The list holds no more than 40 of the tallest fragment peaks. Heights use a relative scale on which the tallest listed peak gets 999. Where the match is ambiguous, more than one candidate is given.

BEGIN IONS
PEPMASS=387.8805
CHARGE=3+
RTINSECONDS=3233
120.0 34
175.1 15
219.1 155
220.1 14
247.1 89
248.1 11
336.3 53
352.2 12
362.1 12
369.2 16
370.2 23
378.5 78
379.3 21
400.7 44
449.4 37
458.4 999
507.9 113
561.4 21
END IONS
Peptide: FVDEGPTLKR (99%)
Modifications: none
Monoisotopic mass: 1160.6190 Da
Precursor error: +0.6 ppm
Matched intensity: 86%
Bond coverage: 4 of 9
Observed mass: 1160.620 Da
Residues the ladder does not order: G5-R10
Peak labels: 219.1 (a2), 247.1 (b2), 336.3 (y6^2), 362.1 (b3), 400.7 (y7^2), 449.4 (y8-18^2), 458.4 (y8^2), 507.9 (y9^2)

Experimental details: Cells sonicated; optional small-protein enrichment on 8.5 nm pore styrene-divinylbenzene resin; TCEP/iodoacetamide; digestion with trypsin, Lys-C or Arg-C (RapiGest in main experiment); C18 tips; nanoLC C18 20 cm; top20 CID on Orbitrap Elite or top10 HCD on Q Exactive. Sample conditions: organism: Bacillus subtilis; strain: 168 trp+; material: cells; extract: Arg-C digest; method: LTQ Orbitrap Elite, CID. The proteins were cleaved with trypsin. Fragmented by CID. Fragment tolerance: 0.5 m/z.